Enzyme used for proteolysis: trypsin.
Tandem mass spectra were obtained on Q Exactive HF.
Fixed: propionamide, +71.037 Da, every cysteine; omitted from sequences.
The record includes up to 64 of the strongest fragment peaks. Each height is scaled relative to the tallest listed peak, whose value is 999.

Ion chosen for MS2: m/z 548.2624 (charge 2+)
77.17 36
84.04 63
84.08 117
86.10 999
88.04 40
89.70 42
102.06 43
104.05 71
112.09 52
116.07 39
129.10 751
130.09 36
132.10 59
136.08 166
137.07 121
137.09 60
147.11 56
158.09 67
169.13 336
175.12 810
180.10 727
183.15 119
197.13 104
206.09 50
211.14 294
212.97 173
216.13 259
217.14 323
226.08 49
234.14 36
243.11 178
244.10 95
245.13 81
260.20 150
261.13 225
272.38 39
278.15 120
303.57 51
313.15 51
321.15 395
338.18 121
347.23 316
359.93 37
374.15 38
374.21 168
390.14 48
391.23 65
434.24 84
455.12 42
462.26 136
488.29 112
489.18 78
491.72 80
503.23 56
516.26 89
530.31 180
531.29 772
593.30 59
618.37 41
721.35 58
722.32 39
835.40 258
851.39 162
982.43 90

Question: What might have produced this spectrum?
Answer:
- LM[Oxidation]NQMN[Deamidated]SKL (prob. 99%)

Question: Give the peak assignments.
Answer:
* 86.10 = immonium L/I
* 347.23 = y3
* 835.40 = y7
* 261.13 = b2
* 260.20 = y2
* 462.26 = y4
* 84.08 = immonium K-NH3
* 197.13 = b2-CH4SO
* 982.43 = y8
* 516.26 = prec-CH4SO^2
* 491.72 = y8^2
* 489.18 = NQMN[Deamidated] internal
* 104.05 = immonium M
* 84.04 = immonium Q-NH3
* 132.10 = y1
* 593.30 = y5
* 721.35 = y6
* 503.23 = b4
* 390.14 = M[Oxidation]NQ internal

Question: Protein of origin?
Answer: Hydroxysteroid dehydrogenase-like protein 2 (HSDL2, A4FUZ6), residues 410 to 418; number of other genes with the same peptide: 1.

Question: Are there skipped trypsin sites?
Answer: The number of missed sites is 1: after K8.

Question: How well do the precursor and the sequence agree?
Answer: Against the calculated m/z of 548.2623, the error is +0.2 ppm.

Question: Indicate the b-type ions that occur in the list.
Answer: b2 and b4.